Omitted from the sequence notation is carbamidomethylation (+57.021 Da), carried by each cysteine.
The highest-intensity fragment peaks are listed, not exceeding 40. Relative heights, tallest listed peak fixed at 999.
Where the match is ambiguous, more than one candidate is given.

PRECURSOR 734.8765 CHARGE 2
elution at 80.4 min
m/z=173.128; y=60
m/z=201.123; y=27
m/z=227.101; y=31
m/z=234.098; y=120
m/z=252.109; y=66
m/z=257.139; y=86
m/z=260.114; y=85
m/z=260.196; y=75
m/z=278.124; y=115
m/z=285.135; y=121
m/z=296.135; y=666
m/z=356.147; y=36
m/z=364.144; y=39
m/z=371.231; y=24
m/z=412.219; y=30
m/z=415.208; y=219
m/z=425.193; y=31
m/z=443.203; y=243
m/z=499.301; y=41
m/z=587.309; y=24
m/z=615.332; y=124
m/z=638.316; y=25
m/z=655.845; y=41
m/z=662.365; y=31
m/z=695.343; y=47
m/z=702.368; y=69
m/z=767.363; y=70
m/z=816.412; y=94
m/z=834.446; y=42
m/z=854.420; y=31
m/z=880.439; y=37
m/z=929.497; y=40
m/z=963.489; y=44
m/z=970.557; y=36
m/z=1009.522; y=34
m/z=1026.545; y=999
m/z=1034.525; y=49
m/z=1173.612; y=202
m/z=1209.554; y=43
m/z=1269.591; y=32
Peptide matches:
#1 GTHFPINSPEELK (99%)
Chemical formula: C66H101N17O21; Theoretical neutral mass: 1467.7358 Da; Share of listed intensity explained: 80%; Bond coverage: 8 of 12; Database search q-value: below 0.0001; Residues the ladder does not order: G1-T2, P9-E11, L12-K13
Fragment matches: 227.10 int. PE, 257.14 int. HF-CO, 260.20 y2+, 278.12 b3-H2O+, 285.14 int. HF, 296.14 b3+, 356.15 int. PEE, 371.23 y3-H2O+, 412.22 int. PINS, 415.21 a4+, 425.19 b4-H2O+, 443.20 b4+, 587.31 y10++, 615.33 y5+, 638.32 int. PINSPE, 655.85 y11++, 702.37 y6+, 816.41 y7+, 854.42 b8+, 929.50 y8+, 1009.52 y9-NH3+, 1026.55 y9+, 1173.61 y10+, 1209.55 b11+
Likely also present: AAYEAETAYPNIR (2+), giving 499.30 y4+, 662.37 y5+, 834.45 y7+, 963.49 y8+, 1034.53 y9+

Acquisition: Species: Aquifex aeolicus. The sample: strain: VF5; material: cells; medium: SME mineral medium with thiosulfate under H2/CO2; time: late exponential phase; extract: total protein extract (5% SDS), S-Trap digestion. Enzyme: trypsin. The peptide ions were fragmented by HCD; the mass spectrometer was Q Exactive.